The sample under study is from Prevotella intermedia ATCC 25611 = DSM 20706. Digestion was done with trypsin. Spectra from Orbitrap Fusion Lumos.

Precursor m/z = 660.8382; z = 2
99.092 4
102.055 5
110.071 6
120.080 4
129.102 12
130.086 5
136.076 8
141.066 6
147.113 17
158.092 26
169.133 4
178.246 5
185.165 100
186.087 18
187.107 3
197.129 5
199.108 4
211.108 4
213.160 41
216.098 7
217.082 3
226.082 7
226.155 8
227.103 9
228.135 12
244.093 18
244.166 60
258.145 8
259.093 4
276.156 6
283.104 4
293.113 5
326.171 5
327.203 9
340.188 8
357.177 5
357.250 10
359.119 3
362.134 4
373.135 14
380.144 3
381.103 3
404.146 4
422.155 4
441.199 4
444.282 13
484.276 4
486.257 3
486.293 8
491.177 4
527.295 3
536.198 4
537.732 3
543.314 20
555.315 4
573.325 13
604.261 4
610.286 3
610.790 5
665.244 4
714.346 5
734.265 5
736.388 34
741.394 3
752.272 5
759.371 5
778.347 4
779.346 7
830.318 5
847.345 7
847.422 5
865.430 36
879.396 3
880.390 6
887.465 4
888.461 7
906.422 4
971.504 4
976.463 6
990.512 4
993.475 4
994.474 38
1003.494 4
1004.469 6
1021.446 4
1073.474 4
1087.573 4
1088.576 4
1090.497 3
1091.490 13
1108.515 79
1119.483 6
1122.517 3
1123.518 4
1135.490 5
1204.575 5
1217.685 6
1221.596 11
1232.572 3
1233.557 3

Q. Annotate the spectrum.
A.
147.11: y1 +K
244.17: y2 +P
357.25: y3 +L
444.28: y4 +S
573.33: y5 +E
736.39: y6 +Y
865.43: y7 +E
994.47: y8 +E
1108.52: y9 +N
1221.60: y10 +L
213.16: b2 +VL
327.20: b3 +N
129.10: y1-H2O
130.09: y1-NH3
226.16: y2-H2O
555.32: y5-H2O
847.42: y7-H2O
976.46: y8-H2O
1090.50: y9-H2O
1091.49: y9-NH3
1204.58: y10-NH3
185.17: a2
216.10: int NE-CO
217.08: int ES
226.08: int NE-H2O
228.14: int LN
244.09: int NE
259.09: int EE
293.11: int EY
357.18: int LNE
362.13: int YES-H2O
373.14: int NEE
380.14: int YES
404.15: int EEY-H2O
422.16: int EEY
536.20: int NEEY
102.06: immonium E
136.08: immonium Y

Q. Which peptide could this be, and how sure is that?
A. {"VLNEEYESLPK": 0.99}

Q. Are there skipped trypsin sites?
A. Missed sites: 0.

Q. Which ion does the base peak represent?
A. m/z 185.165 is identified as a2, representing the first 2 residues (VL), charge 1+, minus CO.

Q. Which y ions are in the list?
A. y1, y2, y3, y4, y5, y6, y7, y8, y9 and y10.

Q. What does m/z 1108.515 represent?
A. That's y9 at m/z 1108.515, in other words the last 9 residues (NEEYESLPK), charge 1+.